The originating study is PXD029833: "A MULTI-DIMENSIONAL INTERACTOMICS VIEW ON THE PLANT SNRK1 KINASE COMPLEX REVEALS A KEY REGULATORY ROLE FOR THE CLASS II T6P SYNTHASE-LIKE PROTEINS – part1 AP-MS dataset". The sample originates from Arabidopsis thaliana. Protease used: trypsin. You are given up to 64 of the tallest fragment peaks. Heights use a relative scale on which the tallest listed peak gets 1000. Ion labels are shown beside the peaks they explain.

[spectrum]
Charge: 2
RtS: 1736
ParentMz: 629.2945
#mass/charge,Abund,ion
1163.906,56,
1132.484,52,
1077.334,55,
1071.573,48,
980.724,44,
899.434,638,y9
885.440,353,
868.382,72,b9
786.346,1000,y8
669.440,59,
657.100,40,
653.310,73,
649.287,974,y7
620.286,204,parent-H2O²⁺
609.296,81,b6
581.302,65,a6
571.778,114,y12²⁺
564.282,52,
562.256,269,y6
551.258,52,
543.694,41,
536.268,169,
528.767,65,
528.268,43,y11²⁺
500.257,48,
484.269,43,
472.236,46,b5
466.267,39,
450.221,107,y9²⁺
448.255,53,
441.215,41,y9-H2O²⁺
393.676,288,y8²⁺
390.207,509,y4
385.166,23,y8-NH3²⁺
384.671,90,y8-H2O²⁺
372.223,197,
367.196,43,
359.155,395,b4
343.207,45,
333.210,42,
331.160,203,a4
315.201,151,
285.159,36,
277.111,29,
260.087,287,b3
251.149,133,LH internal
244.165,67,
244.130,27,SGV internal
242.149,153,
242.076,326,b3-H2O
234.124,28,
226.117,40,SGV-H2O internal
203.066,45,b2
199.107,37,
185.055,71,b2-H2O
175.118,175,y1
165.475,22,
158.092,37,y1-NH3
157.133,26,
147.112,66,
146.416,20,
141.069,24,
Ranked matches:
- DSGVLHSGDAGSR, 99%
Mods: none; Explained intensity: 73%; Cleavages seen: 9 of 12; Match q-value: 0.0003